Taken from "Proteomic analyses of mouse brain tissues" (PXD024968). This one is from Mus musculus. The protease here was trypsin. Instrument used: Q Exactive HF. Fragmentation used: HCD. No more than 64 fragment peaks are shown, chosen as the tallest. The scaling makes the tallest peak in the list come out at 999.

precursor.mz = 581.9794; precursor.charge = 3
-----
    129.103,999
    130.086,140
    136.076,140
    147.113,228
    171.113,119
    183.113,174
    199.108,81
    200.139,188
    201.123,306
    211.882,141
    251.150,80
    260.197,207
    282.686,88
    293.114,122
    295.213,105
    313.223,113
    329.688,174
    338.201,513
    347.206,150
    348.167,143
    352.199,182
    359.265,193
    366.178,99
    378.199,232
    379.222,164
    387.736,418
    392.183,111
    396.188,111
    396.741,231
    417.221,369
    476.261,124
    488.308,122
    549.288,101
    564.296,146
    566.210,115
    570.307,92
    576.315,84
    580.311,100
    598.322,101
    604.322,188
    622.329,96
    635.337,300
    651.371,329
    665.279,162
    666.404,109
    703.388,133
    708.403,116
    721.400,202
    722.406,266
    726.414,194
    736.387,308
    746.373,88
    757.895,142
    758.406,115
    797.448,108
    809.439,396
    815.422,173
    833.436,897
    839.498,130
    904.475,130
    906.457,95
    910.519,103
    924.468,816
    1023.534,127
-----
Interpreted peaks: y1 +K 147.113 | y2 +I 260.197 | y3 +V 359.265 | y4 +E 488.308 | y5 +Y 651.371 | y6 +A 722.406 | y7 +S 809.439 | y8 +D 924.468 | y9 +V 1023.534 | y13^2 758.406 | b3 +EVH 366.178 | b5 +KQ 622.329 | b6 +V 721.400 | y1-H2O 129.103 | y1-NH3 130.086 | y8-H2O 906.457 | b3-H2O 348.167 | b4-H2O 476.261 | b5-H2O 604.322 | b6-H2O 703.388 | b6-H2O^2 352.199 | a2 201.123 | internal YEV 392.183 | immonium Y 136.076
Proposed peptide: EVHKQVVDSAYEVIK, 0.99
Mods: none; Calculated monoisotopic mass: 1742.9203 Da; Mass error: -2.3 ppm; Matched intensity: 44%; Bonds covered: 12 of 14; Source protein: L-lactate dehydrogenase A chain (Ldha, P06151); Residues: 229-243; Order taken from the database: E1-V2, K4-Q5
Looks chimeric with: AKIPGTGTLAPTASVSGSK (3+, m/z 581.66): b2 200.139 | b3 313.223 | y4 378.199 | y6 564.296 | y7 635.337 | b8 726.414 | y8 736.387 | y9 833.436 | b9 839.498 | y10 904.475